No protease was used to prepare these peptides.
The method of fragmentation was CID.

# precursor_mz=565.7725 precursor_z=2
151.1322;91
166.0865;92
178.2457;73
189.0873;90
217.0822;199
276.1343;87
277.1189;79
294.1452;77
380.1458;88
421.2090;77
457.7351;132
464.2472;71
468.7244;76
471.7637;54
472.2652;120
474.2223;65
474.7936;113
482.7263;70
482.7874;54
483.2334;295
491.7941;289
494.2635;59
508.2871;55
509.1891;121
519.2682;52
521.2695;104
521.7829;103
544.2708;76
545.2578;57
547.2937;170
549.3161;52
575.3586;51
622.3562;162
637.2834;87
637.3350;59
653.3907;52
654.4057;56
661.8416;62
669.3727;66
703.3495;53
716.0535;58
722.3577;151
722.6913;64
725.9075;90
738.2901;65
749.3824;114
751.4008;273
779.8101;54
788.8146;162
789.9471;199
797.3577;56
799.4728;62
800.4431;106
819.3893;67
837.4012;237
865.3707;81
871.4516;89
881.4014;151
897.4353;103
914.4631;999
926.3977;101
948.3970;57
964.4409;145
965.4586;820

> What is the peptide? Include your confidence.
SEYEKSLQF 0.99

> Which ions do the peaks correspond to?
166.0865	y1
294.1452	y2
494.2635	y4
622.3562	y5
751.4008	y6
914.4631	y7
457.7351	y7++
217.0822	b2
380.1458	b3
509.1891	b4
637.2834	b5
837.4012	b7
965.4586	b8
483.2334	b8++
276.1343	y2-H2O
277.1189	y2-NH3
897.4353	y7-NH3
819.3893	b7-H2O
189.0873	a2
421.2090	YEK internal

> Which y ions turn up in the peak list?
y1, y2, y4, y5, y6 and y7.